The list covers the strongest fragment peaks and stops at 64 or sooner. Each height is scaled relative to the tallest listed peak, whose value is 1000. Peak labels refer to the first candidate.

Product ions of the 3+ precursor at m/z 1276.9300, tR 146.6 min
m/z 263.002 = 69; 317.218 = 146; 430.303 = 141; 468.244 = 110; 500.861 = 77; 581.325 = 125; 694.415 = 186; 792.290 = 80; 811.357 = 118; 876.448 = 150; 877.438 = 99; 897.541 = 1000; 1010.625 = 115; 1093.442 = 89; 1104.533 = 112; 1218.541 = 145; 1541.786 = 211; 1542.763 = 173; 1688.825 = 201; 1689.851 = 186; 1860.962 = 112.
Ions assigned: 317.218 (y3), 430.303 (y4), 468.244 (internal EIPQ), 694.415 (internal PQELLL), 876.448 (b8), 897.541 (y8), 1010.625 (y9), 1688.825 (y15)
Possible identities:
#1 FTASIENILDNLEDMDFTAFGDDDEIPQELLLGK (60%)

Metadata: Sample: Cricetulus griseus. Recorded for this sample: strain: CHO-K1 (monoclonal antibody producing); material: cells; medium: SFM-II; treatment: temperature shift to 31 °C. Digestion protease: trypsin. Acquisition details: instrument Orbitrap Eclipse, fragmentation HCD.